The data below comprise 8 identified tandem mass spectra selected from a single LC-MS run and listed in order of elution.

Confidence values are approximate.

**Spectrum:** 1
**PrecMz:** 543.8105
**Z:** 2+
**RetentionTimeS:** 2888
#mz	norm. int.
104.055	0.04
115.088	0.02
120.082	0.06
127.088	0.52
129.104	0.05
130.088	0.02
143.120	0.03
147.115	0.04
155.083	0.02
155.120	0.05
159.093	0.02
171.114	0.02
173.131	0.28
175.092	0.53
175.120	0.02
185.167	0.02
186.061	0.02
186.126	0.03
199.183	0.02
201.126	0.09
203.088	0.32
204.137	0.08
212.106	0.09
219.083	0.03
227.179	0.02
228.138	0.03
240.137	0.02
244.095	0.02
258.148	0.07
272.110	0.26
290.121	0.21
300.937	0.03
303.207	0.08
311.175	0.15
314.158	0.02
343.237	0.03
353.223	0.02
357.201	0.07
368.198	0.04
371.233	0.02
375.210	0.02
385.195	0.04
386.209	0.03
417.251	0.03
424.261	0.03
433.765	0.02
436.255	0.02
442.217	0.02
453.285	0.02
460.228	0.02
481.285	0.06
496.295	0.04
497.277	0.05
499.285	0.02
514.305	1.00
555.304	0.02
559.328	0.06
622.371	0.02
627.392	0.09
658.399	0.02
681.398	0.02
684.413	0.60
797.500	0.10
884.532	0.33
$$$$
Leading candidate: AMSIGIPNVGK (prob. 99%)
Elemental formula: C47H83N13O14S; Residues the ladder does not order: A1-M2
Assigned peaks: 147.115 (y1); 204.137 (y2); 303.207 (y3); 417.251 (y4); 514.305 (y5); 627.392 (y6); 684.413 (y7); 797.500 (y8); 884.532 (y9); 203.088 (b2); 290.121 (b3); 460.228 (b5); 129.104 (y1-H2O); 130.088 (y1-NH3); 186.126 (y2-H2O); 497.277 (y5-NH3); 433.765 (y9-H2O²⁺); 499.285 (y10-H2O²⁺); 272.110 (b3-H2O); 385.195 (b4-H2O); 442.217 (b5-H2O); 555.304 (b6-H2O); 175.092 (a2); 143.120 (internal-IG-CO); 171.114 (internal-IG); 173.131 (internal-SI-CO); 201.126 (internal-SI); 212.106 (internal-PN); 219.083 (internal-MS); 240.137 (internal-SIG-H2O); 258.148 (internal-SIG); 311.175 (internal-PNV); 368.198 (internal-PNVG); 371.233 (internal-SIGI); 424.261 (internal-IPNV); 104.055 (imm. M)

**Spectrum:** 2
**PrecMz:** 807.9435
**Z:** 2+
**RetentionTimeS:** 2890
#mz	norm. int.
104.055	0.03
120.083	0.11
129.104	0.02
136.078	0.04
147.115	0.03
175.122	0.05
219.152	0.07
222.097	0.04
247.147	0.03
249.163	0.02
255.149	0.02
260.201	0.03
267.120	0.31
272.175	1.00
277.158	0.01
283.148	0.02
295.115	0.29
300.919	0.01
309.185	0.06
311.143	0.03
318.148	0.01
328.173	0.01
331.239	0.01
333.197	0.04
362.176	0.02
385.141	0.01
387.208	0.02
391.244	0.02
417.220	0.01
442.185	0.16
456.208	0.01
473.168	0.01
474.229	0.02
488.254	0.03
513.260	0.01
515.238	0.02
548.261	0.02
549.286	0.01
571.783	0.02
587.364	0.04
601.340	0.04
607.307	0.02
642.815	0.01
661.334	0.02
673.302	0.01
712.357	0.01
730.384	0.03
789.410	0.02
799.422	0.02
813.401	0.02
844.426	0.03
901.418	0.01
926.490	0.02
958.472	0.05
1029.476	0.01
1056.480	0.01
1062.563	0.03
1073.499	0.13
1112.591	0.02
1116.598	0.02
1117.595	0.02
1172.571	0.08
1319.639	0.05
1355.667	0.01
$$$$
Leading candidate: NRSEADVEQIAAALK (prob. 90%)
Elemental formula: C67H115N21O25; Residues the ladder does not order: N1-D6, V7-E8
Assigned peaks: 147.115 (y1); 260.201 (y2); 331.239 (y3); 673.302 (b6); 901.418 (b8); 1029.476 (b9); 515.238 (b9²⁺); 571.783 (b10²⁺); 607.307 (b11²⁺); 642.815 (b12²⁺); 1355.667 (b13); 129.104 (y1-H2O); 799.422 (p-NH3²⁺)
Probable co-eluting peptide: MYFVDNNEITDPR (2+, m/z 807.37): 175.122 (y1); 272.175 (y2); 295.115 (b2); 442.185 (b3); 488.254 (y4); 601.340 (y5); 730.384 (y6); 844.426 (y7); 958.472 (y8); 1073.499 (y9); 1172.571 (y10); 1319.639 (y11)

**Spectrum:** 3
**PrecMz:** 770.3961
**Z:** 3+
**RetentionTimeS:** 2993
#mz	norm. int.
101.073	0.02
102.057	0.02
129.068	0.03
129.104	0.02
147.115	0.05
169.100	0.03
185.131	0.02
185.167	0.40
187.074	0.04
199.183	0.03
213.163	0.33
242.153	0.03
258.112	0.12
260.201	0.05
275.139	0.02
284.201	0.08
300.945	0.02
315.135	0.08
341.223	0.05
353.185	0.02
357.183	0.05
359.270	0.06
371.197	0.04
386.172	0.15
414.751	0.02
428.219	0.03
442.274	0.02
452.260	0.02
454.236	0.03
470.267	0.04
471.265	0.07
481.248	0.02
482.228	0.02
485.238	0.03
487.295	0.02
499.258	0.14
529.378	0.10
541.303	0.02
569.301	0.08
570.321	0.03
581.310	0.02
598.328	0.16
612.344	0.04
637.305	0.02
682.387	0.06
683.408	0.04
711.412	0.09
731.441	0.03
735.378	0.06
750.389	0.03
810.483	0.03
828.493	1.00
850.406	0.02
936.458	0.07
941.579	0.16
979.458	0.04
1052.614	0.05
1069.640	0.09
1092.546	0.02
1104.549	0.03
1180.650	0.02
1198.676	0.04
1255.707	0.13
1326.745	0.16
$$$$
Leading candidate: HLEEQLGEPALLEDPEAYQK (prob. 90%)
Elemental formula: C102H157N25O36; Residues the ladder does not order: H1-Q5, G7-E8, P9-A10, P15-Q19
Assigned peaks: 147.115 (y1); 735.378 (y6); 850.406 (y7); 979.458 (y8); 1092.546 (y9); 637.305 (b5); 750.389 (b6); 936.458 (b8); 1104.549 (b10); 129.104 (y1-H2O); 101.073 (imm. Q); 102.057 (imm. E)
Probable co-eluting peptide: VIAGEQIPSDGIVLK (2+, m/z 769.95): 213.163 (b2); 260.201 (y2); 284.201 (b3); 341.223 (b4); 359.270 (y3); 470.267 (b5); 529.378 (y5); 598.328 (b6); 711.412 (b7); 731.441 (y7); 828.493 (y8); 941.579 (y9); 1069.640 (y10); 1255.707 (y12); 1326.745 (y13)

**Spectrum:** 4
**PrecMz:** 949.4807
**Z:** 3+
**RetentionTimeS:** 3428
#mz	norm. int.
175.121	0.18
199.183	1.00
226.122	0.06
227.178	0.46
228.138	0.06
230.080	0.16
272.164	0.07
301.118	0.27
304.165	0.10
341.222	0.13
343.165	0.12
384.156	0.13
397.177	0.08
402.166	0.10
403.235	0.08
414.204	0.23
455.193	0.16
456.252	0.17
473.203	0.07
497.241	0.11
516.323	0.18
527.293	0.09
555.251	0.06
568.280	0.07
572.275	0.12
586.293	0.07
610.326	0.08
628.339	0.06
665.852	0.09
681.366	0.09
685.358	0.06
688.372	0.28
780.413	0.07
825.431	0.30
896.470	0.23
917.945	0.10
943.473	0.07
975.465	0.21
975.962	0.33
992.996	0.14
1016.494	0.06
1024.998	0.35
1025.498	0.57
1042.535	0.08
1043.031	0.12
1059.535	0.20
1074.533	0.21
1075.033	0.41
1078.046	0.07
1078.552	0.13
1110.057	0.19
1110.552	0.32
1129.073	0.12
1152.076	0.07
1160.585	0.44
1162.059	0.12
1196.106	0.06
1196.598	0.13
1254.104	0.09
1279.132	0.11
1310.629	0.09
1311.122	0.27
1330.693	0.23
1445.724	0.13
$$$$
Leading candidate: IINDATAVVDEM[+15.9949]LDGLTYAHGDLVER (prob. 99%)
Elemental formula: C122H196N32O44S; Residues the ladder does not order: E11-L13, G15-L16, G21-D22
Assigned peaks: 175.121 (y1); 304.165 (y2); 403.235 (y3); 516.323 (y4); 688.372 (y6); 825.431 (y7); 896.470 (y8); 1059.535 (y9); 1160.585 (y10); 1330.693 (y12); 665.852 (y12²⁺); 1445.724 (y13); 917.945 (y16²⁺); 975.465 (y17²⁺); 1024.998 (y18²⁺); 1074.533 (y19²⁺); 1110.057 (y20²⁺); 1310.629 (y24²⁺); 227.178 (b2); 341.222 (b3); 456.252 (b4); 527.293 (b5); 628.339 (b6); 992.996 (y18-CH4SO²⁺); 1042.535 (y19-CH4SO²⁺); 1078.046 (y20-CH4SO²⁺); 610.326 (b6-H2O); 681.366 (b7-H2O); 199.183 (a2); 943.473 (p-H2O³⁺); 228.138 (internal-IN); 230.080 (internal-ND); 272.164 (internal-TAV); 301.118 (internal-NDA); 343.165 (internal-IND); 402.166 (internal-NDAT); 414.204 (internal-INDA); 975.962 (y17²⁺ 13C); 1025.498 (y18²⁺ 13C); 1043.031 (y19-CH4SO²⁺ 13C); 1075.033 (y19²⁺ 13C); 1078.552 (y20-CH4SO²⁺ 13C); 1110.552 (y20²⁺ 13C)

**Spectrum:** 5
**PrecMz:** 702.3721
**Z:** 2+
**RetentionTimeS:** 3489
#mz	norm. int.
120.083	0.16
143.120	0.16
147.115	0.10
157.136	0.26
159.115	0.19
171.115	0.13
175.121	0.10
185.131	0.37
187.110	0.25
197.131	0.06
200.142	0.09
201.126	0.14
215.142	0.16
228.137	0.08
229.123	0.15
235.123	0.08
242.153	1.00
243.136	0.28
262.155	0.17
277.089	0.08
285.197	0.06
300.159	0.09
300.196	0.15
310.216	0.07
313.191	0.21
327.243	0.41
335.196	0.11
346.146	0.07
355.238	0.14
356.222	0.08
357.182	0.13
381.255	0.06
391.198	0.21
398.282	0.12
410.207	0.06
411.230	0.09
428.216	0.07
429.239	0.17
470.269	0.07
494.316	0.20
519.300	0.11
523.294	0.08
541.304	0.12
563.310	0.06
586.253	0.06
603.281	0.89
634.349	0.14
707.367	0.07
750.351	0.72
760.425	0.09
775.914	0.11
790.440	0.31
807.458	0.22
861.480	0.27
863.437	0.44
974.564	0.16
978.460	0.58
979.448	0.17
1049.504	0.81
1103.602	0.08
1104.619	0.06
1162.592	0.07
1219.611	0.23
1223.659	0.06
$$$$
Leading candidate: LAGLADLFPDESR (prob. 99%)
Elemental formula: C62H98N16O21; Residues the ladder does not order: L1-A2, P9-D10
Assigned peaks: 175.121 (y1); 262.155 (y2); 391.198 (y3); 603.281 (y5); 750.351 (y6); 863.437 (y7); 978.460 (y8); 1049.504 (y9); 1162.592 (y10); 1219.611 (y11); 185.131 (b2); 242.153 (b3); 355.238 (b4); 541.304 (b6); 586.253 (y5-NH3); 523.294 (b6-H2O); 157.136 (a2); 327.243 (a4); 143.120 (internal-GL-CO); 171.115 (internal-GL); 201.126 (internal-DL-CO); 229.123 (internal-DL); 300.159 (internal-LAD); 313.191 (internal-AGLA); 357.182 (internal-GLAD); 120.083 (imm. F)
Probable co-eluting peptide: SVLELAGVADITSK (2+, m/z 701.90): 147.115 (y1); 187.110 (b2); 300.196 (b3); 335.196 (y3); 429.239 (b4); 563.310 (y5); 634.349 (y6); 790.440 (y8); 861.480 (y9); 974.564 (y10); 1103.602 (y11)

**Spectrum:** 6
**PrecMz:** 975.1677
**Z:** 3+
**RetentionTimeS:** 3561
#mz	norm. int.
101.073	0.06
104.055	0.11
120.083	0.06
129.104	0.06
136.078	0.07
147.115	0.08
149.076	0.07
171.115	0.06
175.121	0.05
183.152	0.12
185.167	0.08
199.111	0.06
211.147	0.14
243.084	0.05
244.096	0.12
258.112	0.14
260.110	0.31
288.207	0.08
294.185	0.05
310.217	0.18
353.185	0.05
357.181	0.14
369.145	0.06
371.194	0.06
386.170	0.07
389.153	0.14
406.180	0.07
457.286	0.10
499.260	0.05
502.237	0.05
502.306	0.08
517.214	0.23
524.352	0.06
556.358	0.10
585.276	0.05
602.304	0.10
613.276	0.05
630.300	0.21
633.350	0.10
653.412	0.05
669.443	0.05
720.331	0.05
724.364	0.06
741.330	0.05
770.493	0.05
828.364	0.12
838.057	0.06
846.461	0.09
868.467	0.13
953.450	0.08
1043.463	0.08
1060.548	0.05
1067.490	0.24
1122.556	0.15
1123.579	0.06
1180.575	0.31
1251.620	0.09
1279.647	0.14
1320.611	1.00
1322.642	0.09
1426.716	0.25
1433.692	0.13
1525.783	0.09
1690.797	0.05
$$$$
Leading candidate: QDIYEALGKPSVATQAEFENVMNQIK (prob. 90%)
Elemental formula: C128H203N33O43S; Residues the ladder does not order: Q1-D2, Y4-A6, L7-A16, E17-E19, N20-V21, N23-I25
Assigned peaks: 147.115 (y1); 502.306 (y4); 633.350 (y5); 846.461 (y7); 1251.620 (y10); 244.096 (b2); 357.181 (b3); 720.331 (b6); 129.104 (y1-H2O); 1433.692 (y12-NH3); 502.237 (b4-H2O); 101.073 (a1); 104.055 (imm. M); 120.083 (imm. F); 136.078 (imm. Y)
Probable co-eluting peptide: LTPIVFVINNDGYTVER (2+, m/z 975.54): 175.121 (y1); 524.352 (b5); 770.493 (b7); 953.450 (y8); 1067.490 (y9); 1180.575 (y10); 1279.647 (y11); 1426.716 (y12); 1525.783 (y13)

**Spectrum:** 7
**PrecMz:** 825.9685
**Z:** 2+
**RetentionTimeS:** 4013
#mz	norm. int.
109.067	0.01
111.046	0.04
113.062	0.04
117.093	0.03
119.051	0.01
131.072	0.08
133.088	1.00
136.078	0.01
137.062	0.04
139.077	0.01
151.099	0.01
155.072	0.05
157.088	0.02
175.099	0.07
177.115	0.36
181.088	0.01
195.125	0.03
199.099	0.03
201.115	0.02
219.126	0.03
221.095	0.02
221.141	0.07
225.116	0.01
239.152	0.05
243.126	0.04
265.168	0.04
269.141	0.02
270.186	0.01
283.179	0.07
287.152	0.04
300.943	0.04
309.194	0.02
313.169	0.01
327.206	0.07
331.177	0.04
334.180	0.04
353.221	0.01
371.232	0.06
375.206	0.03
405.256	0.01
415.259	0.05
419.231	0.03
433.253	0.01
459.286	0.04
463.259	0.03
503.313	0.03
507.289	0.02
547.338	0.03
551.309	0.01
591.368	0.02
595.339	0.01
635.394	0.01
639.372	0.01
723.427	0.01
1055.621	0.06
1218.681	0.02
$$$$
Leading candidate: YGLVYPGIGWIVWK (prob. 90%)
Elemental formula: C85H119N17O17; Residues the ladder does not order: Y1-G2, P6-K14
Assigned peaks: 1055.621 (y9); 1218.681 (y10); 221.095 (b2); 334.180 (b3); 433.253 (b4); 405.256 (a4); 136.078 (imm. Y)

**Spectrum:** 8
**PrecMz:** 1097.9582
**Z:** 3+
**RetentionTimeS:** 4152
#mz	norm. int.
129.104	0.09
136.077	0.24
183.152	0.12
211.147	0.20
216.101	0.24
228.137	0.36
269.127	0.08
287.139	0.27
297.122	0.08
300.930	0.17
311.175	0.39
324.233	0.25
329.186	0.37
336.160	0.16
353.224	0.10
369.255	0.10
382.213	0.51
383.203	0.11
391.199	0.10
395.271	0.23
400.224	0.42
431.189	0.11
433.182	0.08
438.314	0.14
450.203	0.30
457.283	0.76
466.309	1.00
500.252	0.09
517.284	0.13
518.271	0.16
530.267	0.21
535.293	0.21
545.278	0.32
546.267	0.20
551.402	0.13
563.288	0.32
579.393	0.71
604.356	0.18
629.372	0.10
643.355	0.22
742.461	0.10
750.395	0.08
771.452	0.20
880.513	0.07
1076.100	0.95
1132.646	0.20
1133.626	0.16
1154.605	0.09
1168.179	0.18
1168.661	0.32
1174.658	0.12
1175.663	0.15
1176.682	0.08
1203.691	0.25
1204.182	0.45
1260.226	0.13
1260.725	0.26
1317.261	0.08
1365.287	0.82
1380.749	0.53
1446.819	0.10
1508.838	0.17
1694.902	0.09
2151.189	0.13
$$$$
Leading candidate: LNTAYPLLAAIPGFEVIKPQGAFYLFPNVK (prob. 90%)
Elemental formula: C161H243N35O39; Residues the ladder does not order: L1-N2, P6-L7, P12-I17, P19-F23, Y24-L25, P27-K30
Assigned peaks: 457.283 (y4); 604.356 (y5); 880.513 (y7); 1380.749 (y12); 1508.838 (y13); 2151.189 (y19); 1076.100 (y19²⁺); 1132.646 (y20²⁺); 1203.691 (y22²⁺); 1260.226 (y23²⁺); 1365.287 (y25²⁺); 1446.819 (y26²⁺); 228.137 (b2); 329.186 (b3); 400.224 (b4); 563.288 (b5); 129.104 (y1-H2O); 311.175 (b3-H2O); 382.213 (b4-H2O); 383.203 (b4-NH3); 545.278 (b5-H2O); 546.267 (b5-NH3); 535.293 (a5); 183.152 (internal-PL-CO); 211.147 (internal-PL); 216.101 (internal-NT); 269.127 (internal-NTA-H2O); 287.139 (internal-NTA); 324.233 (internal-PLL); 336.160 (internal-TAY); 353.224 (internal-AAIP); 369.255 (internal-LLAA); 395.271 (internal-PLLA); 438.314 (internal-VIKP); 450.203 (internal-NTAY); 466.309 (internal-PLLAA); 530.267 (internal-PGFEV); 579.393 (internal-PLLAAI); 643.355 (internal-PGFEVI); 136.077 (imm. Y); 1260.725 (y23²⁺ 13C)

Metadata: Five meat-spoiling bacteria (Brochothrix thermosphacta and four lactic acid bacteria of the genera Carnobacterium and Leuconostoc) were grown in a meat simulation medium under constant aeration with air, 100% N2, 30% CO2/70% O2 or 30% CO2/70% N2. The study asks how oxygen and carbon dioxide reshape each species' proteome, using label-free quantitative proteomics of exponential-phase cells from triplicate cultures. Recorded for this sample: material: bacterial cells; medium: meat simulation medium; time: exponential growth phase. Digestion was done with trypsin. Mass spectrometer Q Exactive HF-X, fragmentation HCD.